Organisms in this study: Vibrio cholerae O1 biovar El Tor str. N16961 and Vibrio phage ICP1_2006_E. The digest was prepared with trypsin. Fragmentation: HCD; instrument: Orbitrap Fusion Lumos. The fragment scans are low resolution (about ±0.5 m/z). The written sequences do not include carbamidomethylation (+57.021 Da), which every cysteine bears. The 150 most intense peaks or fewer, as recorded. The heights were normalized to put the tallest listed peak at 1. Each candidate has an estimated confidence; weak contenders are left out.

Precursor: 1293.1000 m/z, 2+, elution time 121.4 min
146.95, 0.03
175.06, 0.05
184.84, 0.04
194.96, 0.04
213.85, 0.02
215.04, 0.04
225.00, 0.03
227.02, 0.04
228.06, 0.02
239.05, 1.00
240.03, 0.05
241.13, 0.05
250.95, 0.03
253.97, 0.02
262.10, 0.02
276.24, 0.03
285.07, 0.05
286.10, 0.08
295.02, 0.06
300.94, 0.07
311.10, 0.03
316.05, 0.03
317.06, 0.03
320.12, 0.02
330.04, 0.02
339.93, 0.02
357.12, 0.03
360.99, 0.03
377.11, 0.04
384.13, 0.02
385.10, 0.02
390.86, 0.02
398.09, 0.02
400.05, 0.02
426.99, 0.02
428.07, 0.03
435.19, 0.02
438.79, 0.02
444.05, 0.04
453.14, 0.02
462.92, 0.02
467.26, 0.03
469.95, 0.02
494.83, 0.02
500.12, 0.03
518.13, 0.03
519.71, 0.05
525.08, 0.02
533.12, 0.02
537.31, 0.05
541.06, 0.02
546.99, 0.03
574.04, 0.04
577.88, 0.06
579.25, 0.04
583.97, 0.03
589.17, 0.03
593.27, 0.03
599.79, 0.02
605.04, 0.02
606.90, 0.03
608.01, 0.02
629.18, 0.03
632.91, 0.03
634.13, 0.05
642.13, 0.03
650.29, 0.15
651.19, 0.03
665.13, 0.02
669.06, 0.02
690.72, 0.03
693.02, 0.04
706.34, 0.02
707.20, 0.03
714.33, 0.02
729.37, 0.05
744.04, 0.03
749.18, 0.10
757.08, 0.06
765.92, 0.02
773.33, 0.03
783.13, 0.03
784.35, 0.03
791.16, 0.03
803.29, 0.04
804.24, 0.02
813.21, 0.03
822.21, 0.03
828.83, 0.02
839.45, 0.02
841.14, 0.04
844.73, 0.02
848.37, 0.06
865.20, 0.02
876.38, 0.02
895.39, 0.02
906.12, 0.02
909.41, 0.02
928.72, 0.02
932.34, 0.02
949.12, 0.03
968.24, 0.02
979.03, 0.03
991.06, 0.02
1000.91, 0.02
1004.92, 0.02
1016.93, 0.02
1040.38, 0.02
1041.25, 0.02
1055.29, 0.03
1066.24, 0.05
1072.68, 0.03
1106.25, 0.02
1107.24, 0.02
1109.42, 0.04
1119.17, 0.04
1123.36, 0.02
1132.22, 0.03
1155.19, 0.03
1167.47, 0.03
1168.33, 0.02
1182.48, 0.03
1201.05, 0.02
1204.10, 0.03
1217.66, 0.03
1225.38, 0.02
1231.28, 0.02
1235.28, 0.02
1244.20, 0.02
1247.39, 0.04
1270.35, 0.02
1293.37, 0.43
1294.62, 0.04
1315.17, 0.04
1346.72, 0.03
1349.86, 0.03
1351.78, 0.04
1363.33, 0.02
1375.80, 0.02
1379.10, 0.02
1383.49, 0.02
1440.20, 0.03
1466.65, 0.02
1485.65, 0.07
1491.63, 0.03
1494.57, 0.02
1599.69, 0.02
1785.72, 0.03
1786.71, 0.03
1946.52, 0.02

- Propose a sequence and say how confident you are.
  {"[Gln->pyro-Glu]-QEIIDSMGENNGFTSMVVLCTTR": "99%"}

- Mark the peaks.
  y1 175.06
b2 241.13
y2 276.24
y3 377.11
b4 467.26
y4 537.31
y5 650.29
y6 749.18
y7 848.37
b9-H2O 968.24
y10 1167.47
y10 iso1 1168.33
y13 1485.65
y14 1599.69
y16 1785.72
y16 iso1 1786.71

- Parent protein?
  Putative major head protein (ORF122, F1D1E5, Vibrio phage), residues 189 to 211.

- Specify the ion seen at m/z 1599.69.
  Ion: y14. m/z: 1599.69. Corresponds to the last 14 residues (NNGFTSMVVLCTTR), charge 1+.